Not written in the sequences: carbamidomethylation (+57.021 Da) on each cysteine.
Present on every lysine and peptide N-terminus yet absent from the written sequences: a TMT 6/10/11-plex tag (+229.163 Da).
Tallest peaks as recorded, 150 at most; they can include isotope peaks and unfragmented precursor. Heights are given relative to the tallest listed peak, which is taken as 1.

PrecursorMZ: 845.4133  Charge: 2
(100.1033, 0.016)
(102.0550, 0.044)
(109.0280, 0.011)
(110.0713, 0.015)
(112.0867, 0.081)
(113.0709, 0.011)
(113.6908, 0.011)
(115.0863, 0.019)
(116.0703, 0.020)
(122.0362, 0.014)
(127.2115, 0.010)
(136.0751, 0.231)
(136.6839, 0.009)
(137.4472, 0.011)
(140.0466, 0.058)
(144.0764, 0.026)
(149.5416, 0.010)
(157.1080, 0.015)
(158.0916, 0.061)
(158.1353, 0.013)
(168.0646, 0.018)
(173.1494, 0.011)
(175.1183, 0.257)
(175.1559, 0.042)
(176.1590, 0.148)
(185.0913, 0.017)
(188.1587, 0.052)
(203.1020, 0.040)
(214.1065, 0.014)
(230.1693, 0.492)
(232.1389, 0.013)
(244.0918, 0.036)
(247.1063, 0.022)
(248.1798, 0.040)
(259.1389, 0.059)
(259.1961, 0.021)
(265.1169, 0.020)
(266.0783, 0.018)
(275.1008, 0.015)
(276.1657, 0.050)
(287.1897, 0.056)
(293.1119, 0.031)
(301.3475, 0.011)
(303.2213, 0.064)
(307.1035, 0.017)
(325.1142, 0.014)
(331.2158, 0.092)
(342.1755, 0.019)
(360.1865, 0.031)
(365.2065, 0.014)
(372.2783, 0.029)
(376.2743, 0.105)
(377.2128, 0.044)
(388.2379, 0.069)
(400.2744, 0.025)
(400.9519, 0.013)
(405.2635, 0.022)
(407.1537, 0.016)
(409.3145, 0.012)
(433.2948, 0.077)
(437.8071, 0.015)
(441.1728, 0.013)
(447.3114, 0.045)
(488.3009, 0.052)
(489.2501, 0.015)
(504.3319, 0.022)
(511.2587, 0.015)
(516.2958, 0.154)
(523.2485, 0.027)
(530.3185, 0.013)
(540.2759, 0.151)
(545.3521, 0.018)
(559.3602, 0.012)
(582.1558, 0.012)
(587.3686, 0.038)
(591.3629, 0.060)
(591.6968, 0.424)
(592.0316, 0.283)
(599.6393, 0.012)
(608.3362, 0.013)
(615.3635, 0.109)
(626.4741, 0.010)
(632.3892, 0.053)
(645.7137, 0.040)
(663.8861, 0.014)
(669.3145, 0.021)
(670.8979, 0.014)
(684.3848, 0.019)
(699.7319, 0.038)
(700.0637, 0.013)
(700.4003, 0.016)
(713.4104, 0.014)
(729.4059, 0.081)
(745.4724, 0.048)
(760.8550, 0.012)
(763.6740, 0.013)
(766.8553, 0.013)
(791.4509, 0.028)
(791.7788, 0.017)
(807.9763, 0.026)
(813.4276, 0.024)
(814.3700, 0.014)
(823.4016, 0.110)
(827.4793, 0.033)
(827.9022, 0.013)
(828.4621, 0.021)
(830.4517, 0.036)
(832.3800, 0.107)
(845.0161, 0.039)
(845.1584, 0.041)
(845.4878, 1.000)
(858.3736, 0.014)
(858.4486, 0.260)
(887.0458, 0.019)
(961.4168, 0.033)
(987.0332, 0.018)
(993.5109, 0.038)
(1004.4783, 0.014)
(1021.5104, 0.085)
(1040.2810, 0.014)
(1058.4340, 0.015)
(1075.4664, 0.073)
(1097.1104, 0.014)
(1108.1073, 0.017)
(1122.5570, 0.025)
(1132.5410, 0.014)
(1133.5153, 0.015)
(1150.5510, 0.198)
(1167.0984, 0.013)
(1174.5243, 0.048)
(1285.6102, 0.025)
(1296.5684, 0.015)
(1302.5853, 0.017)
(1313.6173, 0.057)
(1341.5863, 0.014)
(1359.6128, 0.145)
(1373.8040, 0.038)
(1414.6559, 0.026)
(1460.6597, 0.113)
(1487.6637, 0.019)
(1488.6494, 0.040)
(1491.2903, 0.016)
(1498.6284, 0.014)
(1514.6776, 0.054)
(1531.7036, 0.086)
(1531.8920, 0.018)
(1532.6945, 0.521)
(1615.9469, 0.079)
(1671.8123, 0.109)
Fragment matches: 230.1693 (cleaved tag), 858.4486 (b6), 175.1183 (y1), 136.0751 (immonium Y), 1150.5510 (b8), 516.2958 (b3), 540.2759 (y4), 1359.6128 (y11), 615.3635 (b4), 832.3800 (y6), 331.2158 (b1), 1021.5104 (b7), 112.0867 (immonium R-NH3), 729.4059 (b5), 1075.4664 (y8), 388.2379 (b2), 303.2213 (a1), 158.0916 (y1-NH3), 259.1389 (y2-NH3), 1313.6173 (b9), 488.3009 (a3), 276.1657 (y2), 1174.5243 (y9), 102.0550 (immonium E), 377.2128 (y3), 587.3686 (a4), 993.5109 (a7), 830.4517 (a6), 961.4168 (y7), 360.1865 (y3-NH3), 523.2485 (y4-NH3), 1414.6559 (b10), 1122.5570 (a8), 669.3145 (y5), 342.1755 (int QVN), 1302.5853 (y10), 407.1537 (int NEY), 157.1080 (y1-H2O), 1058.4340 (y8-NH3), 1132.5410 (b8-H2O), 1004.4783 (b7-NH3), 814.3700 (y6-H2O)
Ranked matches:
1. TGQVNEYEYTTR | 0.99
Formula: C70[13C]4H113N18[15N]O26
Monoisotopic mass: 1688.8209 Da
From protein: Uncharacterized protein (NEMVEDRAFT_v1g194103, A7SVW9)
Location: 127-138
Taxon: Nematostella vectensis
Measured neutral mass: 1688.812 Da
Residues the ladder does not order: none

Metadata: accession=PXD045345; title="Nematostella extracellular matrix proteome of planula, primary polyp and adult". The sample under study is from Nematostella vectensis. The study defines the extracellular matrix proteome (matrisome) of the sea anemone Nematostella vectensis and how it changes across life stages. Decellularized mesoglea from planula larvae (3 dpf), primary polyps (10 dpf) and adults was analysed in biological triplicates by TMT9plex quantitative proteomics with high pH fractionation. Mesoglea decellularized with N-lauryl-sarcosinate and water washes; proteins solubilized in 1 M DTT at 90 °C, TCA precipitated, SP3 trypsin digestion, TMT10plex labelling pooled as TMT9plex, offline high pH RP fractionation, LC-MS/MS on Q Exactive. Conditions of this sample: material: decellularized mesoglea (extracellular matrix). Cleaved with trypsin. The instrument used was Q Exactive.